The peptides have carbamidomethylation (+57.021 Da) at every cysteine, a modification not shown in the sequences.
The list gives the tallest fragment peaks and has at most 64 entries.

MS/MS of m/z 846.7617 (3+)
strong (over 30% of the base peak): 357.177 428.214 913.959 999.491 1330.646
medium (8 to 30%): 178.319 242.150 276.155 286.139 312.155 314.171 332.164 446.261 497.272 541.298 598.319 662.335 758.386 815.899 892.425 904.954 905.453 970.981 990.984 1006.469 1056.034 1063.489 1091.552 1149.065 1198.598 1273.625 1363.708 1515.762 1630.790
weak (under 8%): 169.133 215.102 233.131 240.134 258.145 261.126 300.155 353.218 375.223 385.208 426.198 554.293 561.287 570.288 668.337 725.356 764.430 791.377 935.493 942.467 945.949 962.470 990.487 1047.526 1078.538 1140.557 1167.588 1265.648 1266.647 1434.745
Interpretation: (+43.01)-VVDALGNPVDGKGPLGNTETDAVEK - probable
Modifications: carbamylation on the N-terminus
Elemental formula: C107H176N30O41
Intensity explained: 85%
Backbone bonds with an ion: 20 of 24
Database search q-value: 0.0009
Order taken from the database: P8-V9, G11-K12, P14-L15, E24-K25
Assigned peaks: 215.102 (internal-VD) | 242.150 (b2) | 258.145 (y2-H2O) | 276.155 (y2) | 286.139 (internal-VDA) | 300.155 (internal-DAL) | 312.155 (internal-PVD) | 357.177 (b3) | 375.223 (y3) | 426.198 (internal-NPVD) | 428.214 (b4) | 446.261 (y4) | 497.272 (internal-PVDGK) | 541.298 (b5) | 554.293 (internal-PVDGKG) | 561.287 (y5) | 598.319 (b6) | 662.335 (y6) | 758.386 (y15++) | 791.377 (y7) | 815.899 (y16++) | 892.425 (y8) | 904.954 (y18-H2O++) | 905.453 (y18-NH3++) | 913.959 (y18++) | 962.470 (y19-NH3++) | 970.981 (y19++) | 990.487 (y20-H2O++) | 990.984 (y20-NH3++) | 999.491 (y20++) | 1006.469 (y9) | 1047.526 (y21-NH3++) | 1056.034 (y21++) | 1063.489 (y10) | 1091.552 (y22++) | 1140.557 (y23-NH3++) | 1149.065 (y23++) | 1198.598 (y24++) | 1265.648 (b13) | 1266.647 (b13 isotope) | 1273.625 (y12) | 1330.646 (y13) | 1515.762 (y15) | 1630.790 (y16)

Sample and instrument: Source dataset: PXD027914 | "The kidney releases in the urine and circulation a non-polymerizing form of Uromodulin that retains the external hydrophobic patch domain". Sample details: organism: Homo sapiens; method: Orbitrap Fusion Lumos, trypsin digest, EThcD. enzyme=trypsin. MS/MS fragmentation: HCD.